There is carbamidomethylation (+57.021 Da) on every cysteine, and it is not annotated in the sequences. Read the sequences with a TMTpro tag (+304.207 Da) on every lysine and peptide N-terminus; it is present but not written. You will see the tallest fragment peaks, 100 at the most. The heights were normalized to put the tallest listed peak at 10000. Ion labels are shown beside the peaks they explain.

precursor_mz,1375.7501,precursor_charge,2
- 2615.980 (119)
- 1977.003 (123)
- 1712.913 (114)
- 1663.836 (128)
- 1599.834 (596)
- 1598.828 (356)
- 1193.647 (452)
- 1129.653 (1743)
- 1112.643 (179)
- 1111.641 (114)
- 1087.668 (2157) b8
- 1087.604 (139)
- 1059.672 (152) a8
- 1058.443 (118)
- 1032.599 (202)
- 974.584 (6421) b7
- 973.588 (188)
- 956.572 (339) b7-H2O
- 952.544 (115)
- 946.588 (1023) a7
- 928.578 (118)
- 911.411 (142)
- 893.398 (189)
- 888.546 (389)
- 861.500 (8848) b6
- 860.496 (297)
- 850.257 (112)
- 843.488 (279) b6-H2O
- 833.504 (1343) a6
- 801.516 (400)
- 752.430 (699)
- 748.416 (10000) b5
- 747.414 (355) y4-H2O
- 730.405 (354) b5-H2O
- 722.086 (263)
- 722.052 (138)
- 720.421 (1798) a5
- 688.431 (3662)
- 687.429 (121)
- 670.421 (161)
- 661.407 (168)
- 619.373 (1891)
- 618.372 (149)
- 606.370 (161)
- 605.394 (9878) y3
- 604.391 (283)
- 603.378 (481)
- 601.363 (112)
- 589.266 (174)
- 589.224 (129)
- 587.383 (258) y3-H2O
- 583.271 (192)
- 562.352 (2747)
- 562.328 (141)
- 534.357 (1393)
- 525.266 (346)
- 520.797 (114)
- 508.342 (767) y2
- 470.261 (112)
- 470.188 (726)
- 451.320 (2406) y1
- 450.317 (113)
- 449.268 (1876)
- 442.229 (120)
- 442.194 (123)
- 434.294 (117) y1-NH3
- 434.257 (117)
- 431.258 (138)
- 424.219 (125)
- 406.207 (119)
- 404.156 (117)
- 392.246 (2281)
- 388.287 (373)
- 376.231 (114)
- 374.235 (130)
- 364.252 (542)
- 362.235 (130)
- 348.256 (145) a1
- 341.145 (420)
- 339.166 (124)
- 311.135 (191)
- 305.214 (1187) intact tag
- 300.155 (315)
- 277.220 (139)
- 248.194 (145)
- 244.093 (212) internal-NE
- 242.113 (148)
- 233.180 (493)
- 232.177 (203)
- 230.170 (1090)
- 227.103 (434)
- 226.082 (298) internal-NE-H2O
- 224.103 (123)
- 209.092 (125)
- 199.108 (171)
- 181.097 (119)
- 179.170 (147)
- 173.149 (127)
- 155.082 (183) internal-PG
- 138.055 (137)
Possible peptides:
* ADGTVIILTHGNVNEFCPGK	0.90
Mods: only the fixed ones | Chemical formula: C109[13C]14H198N28[15N]4O36S | Calculated monoisotopic mass: 2749.4718 Da | Error: +5.0 ppm | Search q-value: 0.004 | Organism: Rattus norvegicus | Order not fixed by the main ion series: A1-V5, T9-C17
Probably co-isolated: SGLGELILPENEPGSSIM(ox)PGK (2+), giving b2 449.268, b3 562.352, b4 619.373, y4 752.430, y6 952.544, y9 1193.647

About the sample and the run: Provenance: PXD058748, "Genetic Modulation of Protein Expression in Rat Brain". Material from Rattus norvegicus was analysed. The sample: material: whole brain. Digest: trypsin. These are HCD spectra acquired on Orbitrap Fusion.